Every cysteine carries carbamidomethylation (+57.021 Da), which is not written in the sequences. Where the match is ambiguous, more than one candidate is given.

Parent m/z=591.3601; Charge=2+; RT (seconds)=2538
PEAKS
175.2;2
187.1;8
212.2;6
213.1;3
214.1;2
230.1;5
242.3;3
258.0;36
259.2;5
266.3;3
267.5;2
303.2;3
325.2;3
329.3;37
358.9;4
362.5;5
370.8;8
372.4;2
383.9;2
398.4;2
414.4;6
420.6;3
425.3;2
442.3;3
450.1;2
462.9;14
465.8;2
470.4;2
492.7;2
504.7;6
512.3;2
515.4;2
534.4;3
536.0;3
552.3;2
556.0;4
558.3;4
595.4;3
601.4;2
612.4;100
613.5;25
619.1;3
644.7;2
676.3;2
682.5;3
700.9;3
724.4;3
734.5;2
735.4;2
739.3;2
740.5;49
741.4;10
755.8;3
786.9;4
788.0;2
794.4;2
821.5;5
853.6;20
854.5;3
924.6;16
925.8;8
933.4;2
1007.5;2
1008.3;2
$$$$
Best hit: AWAIKPQVLR - confident
Theoretical neutral mass: 1180.7081 Da; Mass error: -2.0 ppm; Share of listed intensity explained: 72%; Measured neutral mass: 1180.706 Da; Order not shown by the fragments: A1-W2, Q7-L9
Peak identities: [(175.2, "y1"), (230.1, "a2"), (258.0, "b2"), (329.3, "b3"), (370.8, "y6^2+"), (442.3, "b4"), (462.9, "y8^2+"), (515.4, "y4"), (552.3, "b5-H2O"), (595.4, "y5-NH3"), (612.4, "y5"), (613.5, "y5 isotope"), (740.5, "y6"), (741.4, "y6 isotope"), (853.6, "y7"), (854.5, "y7 isotope"), (924.6, "y8"), (925.8, "y8 isotope"), (1007.5, "b9")]

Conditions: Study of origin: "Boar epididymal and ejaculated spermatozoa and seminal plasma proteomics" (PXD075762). Organism(s): Sus scrofa domesticus. Experimental condition: strain: Pietrain; material: epididymal spermatozoa; health: mature fertile; fraction: gel band 15; extract: SDS extraction, SDS-PAGE in-gel tryptic digest. The proteins underwent trypsin digestion. Fragmentation was carried out by CID, with LTQ Orbitrap Velos as the instrument. MS2 resolution: low (0.5 m/z tolerance).